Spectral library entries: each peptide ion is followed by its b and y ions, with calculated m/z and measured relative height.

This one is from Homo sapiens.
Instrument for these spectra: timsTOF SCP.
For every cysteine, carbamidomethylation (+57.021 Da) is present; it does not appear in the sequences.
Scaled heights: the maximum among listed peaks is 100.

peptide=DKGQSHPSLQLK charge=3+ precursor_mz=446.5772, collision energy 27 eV
122.568 (100) <b2^2>
419.196 (59) <b8^2>
455.261 (54) <y8^2>
501.340 (57) <y4>
516.241 (42) <b5>
539.767 (78) <b10^2>
547.801 (73) <y10^2>
588.372 (38) <y5>
653.300 (47) <b6>
685.424 (37) <y6>
822.483 (34) <y7>
950.469 (30) <b9>

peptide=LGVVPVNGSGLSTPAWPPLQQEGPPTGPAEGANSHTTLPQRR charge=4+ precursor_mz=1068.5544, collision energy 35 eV
270.181 (49) <b3>
369.250 (53) <b4>
565.371 (55) <b6>
994.009 (56) <y19^2>
1022.520 (65) <y20^2>
1087.041 (100) <y21^2>
1537.783 (79) <y14>

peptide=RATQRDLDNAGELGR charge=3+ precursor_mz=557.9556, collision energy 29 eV
329.193 (39) <b3>
345.224 (50) <y3>
478.749 (100) <b8^2>
531.289 (45) <y5>
602.326 (61) <y6>
664.321 (72) <b12^2>
716.369 (46) <y7>
722.861 (68) <y13^2>
728.380 (59) <b6>

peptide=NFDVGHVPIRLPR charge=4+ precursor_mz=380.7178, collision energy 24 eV
376.250 (80) <y6^2>
425.785 (81) <y7^2>
494.314 (100) <y8^2>
522.825 (65) <y9^2>
572.359 (8) <y10^2>
629.873 (63) <y11^2>

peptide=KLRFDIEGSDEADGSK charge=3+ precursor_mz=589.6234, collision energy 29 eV
291.166 (23) <y3>
387.237 (100) <b6^2>
406.193 (45) <y4>
451.758 (55) <b7^2>
477.230 (48) <y5>
480.269 (25) <b8^2>
581.299 (75) <b10^2>
606.273 (29) <y6>
660.383 (40) <b5>
721.300 (74) <y7>
738.852 (53) <b13^2>
763.342 (51) <y14^2>
767.363 (61) <b14^2>
773.467 (47) <b6>
808.332 (41) <y8>
810.879 (33) <b15^2>
865.353 (39) <y9>
902.509 (43) <b7>
994.396 (34) <y10>

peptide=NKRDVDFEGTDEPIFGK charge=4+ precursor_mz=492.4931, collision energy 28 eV
257.640 (85) <b4^2>
281.173 (55) <y5^2>
351.203 (88) <y3>
364.688 (61) <b6^2>
438.222 (62) <b7^2>
464.287 (40) <y4>
502.743 (64) <b8^2>
531.254 (100) <b9^2>
561.340 (93) <y5>
581.778 (73) <b10^2>
613.342 (51) <b5>
639.292 (69) <b11^2>
690.382 (55) <y6>
728.369 (60) <b6>
805.409 (24) <y7>
875.437 (45) <b7>
1004.480 (28) <b8>
1061.501 (28) <b9>

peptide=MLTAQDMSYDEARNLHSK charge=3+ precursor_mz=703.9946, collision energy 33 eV
346.180 (53) <b3>
371.204 (48) <y3>
477.759 (90) <y8^2>
616.805 (83) <y10^2>
725.841 (100) <y12^2>
813.848 (17) <b14^2>
847.384 (73) <y14^2>
882.902 (87) <y15^2>
933.426 (83) <y16^2>
989.968 (12) <y17^2>

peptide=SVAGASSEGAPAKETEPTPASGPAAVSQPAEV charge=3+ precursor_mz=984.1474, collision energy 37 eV
415.219 (37) <y4>
543.277 (58) <y5>
557.280 (43) <b13^2>
630.309 (45) <y6>
729.378 (47) <y7>
736.847 (40) <b16^2>
835.897 (100) <b18^2>
1025.526 (42) <y11>
1067.537 (66) <y22^2>
1268.612 (37) <b28^2>

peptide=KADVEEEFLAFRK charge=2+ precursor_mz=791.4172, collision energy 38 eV
303.214 (75) <y2>
315.166 (100) <b3>
414.235 (78) <b4>
450.282 (56) <y3>
521.319 (58) <y4>
543.277 (77) <b5>
634.404 (41) <y5>
672.320 (71) <b6>
781.472 (48) <y6>
801.362 (71) <b7>
910.515 (40) <y7>
948.431 (65) <b8>
1168.600 (32) <y9>

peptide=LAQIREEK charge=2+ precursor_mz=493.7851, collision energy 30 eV
276.155 (20) <y2>
313.187 (37) <b3>
405.198 (23) <y3>
561.299 (45) <y4>
582.372 (34) <b5>
674.383 (100) <y5>
711.415 (63) <b6>
802.442 (63) <y6>
840.457 (42) <b7>
873.479 (75) <y7>

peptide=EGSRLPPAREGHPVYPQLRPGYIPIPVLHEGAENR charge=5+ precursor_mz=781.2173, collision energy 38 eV
406.686 (100) <y7^2>
489.242 (23) <y4>
546.263 (55) <y5>
561.289 (82) <y10^2>
675.306 (48) <y6>
742.392 (49) <b14^2>
804.431 (15) <y14^2>
812.365 (22) <y7>
925.449 (63) <y8>
1121.570 (15) <y10>

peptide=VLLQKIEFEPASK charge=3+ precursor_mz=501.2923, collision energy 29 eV
234.145 (7) <y2>
524.787 (100) <y9^2>
678.346 (35) <y6>
807.388 (12) <y7>
920.472 (54) <y8>

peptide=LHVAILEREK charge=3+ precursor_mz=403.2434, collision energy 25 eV
251.150 (45) <b2>
350.219 (79) <b3>
394.237 (54) <y6^2>
421.256 (100) <b4>
429.756 (81) <y7^2>
432.257 (35) <y3>
479.290 (77) <y8^2>
531.309 (27) <b9^2>
534.340 (43) <b5>
561.299 (66) <y4>
647.424 (62) <b6>
674.383 (6) <y5>
787.467 (60) <y6>
858.504 (21) <y7>
957.573 (57) <y8>